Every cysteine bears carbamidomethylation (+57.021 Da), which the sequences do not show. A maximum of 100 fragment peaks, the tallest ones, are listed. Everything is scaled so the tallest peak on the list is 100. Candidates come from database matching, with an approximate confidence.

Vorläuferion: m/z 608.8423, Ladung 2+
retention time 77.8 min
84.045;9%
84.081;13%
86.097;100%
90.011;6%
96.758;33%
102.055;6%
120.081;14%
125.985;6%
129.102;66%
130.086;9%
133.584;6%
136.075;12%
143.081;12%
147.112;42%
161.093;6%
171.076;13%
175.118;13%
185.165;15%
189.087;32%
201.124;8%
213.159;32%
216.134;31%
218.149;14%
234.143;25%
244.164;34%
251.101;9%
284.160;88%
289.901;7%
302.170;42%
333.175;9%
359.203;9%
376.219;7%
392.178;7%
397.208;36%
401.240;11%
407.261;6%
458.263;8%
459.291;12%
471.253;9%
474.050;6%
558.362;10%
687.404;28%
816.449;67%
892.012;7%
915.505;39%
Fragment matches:
147.112	y1 +K
244.164	y2 +P
459.291	y4 +SK
558.362	y5 +V
687.404	y6 +E
816.449	y7 +E
915.505	y8 +V
458.263	y8 2+
189.087	b2 +ST
302.170	b3 +L
401.240	b4 +V
129.102	y1-H2O
130.086	y1-NH3
171.076	b2-H2O
284.160	b3-H2O
161.093	a2
185.165	internal LV-CO
213.159	internal LV
216.134	internal SK
84.045	imm. E-H2O
84.081	imm. K-NH3
86.097	imm. L/I
102.055	imm. E
Rank 1: STLVEEVSKPK
Assignment confidence: confident, 99%
Modifications: none | Molecular formula: C53H93N13O19 | Calculated mass: 1215.6711 Da | Explained intensity: 73% | Bond coverage: 8 of 10 | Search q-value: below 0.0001 | From protein: Acylamino-acid-releasing enzyme (TRIADDRAFT_24080, B3RUX4) | Precursor neutral mass: 1215.670 Da | Order not fixed by the main ion series: S1-T2, S8-K9

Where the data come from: Sample organism: Trichoplax sp. H2. The sample: material: whole animals. The digest was prepared with trypsin. Instrument and fragmentation method: Q Exactive, HCD.